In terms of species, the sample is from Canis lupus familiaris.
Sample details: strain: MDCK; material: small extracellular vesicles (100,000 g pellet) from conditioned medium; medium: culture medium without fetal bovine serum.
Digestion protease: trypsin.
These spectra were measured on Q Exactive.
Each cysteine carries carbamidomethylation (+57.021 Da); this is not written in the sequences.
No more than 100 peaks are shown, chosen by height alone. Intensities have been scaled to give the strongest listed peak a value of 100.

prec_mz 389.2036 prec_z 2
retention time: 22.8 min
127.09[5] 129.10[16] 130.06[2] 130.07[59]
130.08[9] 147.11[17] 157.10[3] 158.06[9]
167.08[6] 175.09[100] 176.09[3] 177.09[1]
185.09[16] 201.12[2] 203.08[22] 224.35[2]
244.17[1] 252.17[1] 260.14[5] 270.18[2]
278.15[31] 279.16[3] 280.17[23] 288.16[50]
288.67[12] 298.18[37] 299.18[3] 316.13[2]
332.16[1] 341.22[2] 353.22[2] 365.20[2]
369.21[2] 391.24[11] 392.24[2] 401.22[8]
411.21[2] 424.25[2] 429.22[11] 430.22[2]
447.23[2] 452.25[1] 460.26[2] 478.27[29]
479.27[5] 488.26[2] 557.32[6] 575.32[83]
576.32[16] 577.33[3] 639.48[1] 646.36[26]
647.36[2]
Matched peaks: a2+ at 175.09, y5+ at 575.32, y5++ at 288.16, internal PSI at 298.18, y2+ at 278.15, y4+ at 478.27, y6+ at 646.36, internal PSI-H2O at 280.17, b2+ at 203.08, y1+ at 147.11, y5+ isotope at 576.32, y1-H2O+ at 129.10, internal PS at 185.09, y5++ isotope at 288.67, internal PSIM at 429.22, y3+ at 391.24, y1-NH3+ at 130.08, internal PS-H2O at 167.08, y5-H2O+ at 557.32, y2-H2O+ at 260.14, y4+ isotope at 479.27, a2+ isotope at 176.09, y5+ 2nd isotope at 577.33, internal PSI isotope at 299.18, internal PS-CO at 157.10, y2+ isotope at 279.16, internal SI at 201.12, y6+ isotope at 647.36, internal APSI at 369.21, y3+ isotope at 392.24, y4-H2O+ at 460.26, internal PSIM isotope at 430.22, internal SIM at 332.16
Rank 1: MAPSIMK, 99%
Modified residues: none
Molecular formula: C33H60N8O9S2
Calculated monoisotopic mass: 776.3925 Da
Precursor error: +0.2 ppm
Backbone bonds with an ion: 6 of 6
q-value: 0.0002
Residues whose order the peaks leave open: none